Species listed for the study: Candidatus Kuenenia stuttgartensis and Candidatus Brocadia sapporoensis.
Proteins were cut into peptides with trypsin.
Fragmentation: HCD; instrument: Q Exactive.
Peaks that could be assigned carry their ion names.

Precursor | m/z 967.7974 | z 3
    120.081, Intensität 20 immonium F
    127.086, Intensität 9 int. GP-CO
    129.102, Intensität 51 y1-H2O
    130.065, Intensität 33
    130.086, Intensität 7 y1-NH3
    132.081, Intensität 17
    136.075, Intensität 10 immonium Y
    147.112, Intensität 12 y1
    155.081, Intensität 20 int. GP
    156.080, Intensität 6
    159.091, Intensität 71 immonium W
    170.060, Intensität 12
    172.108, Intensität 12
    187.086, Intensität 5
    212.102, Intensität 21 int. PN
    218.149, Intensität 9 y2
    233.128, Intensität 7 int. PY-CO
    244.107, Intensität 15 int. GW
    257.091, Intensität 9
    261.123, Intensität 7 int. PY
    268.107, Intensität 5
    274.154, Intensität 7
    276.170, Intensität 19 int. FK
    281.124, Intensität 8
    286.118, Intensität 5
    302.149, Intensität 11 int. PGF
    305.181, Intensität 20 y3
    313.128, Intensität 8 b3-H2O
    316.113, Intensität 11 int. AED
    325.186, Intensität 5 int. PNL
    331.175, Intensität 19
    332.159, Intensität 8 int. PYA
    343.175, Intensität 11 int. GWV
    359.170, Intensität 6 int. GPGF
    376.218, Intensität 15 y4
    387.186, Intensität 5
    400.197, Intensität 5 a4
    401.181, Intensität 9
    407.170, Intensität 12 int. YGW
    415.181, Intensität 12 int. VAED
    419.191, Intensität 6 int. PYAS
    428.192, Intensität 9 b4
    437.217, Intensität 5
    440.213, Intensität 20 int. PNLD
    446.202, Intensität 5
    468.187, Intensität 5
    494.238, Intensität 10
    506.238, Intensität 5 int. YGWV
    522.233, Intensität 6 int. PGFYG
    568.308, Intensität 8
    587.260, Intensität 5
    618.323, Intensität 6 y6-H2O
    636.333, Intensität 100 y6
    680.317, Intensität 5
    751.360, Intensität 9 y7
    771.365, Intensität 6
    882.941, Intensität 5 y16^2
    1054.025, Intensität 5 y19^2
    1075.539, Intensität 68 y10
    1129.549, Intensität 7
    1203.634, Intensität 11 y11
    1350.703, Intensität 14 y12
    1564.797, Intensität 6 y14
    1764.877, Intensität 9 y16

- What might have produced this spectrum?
  WSGPGFYGWVAEDVFKPNLDPYASAK, confident

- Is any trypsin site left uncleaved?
  Count: 0.

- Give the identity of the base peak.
  That's y6 at m/z 636.333, in other words the last 6 residues (PYASAK), charge 1+.

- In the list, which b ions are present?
  b4.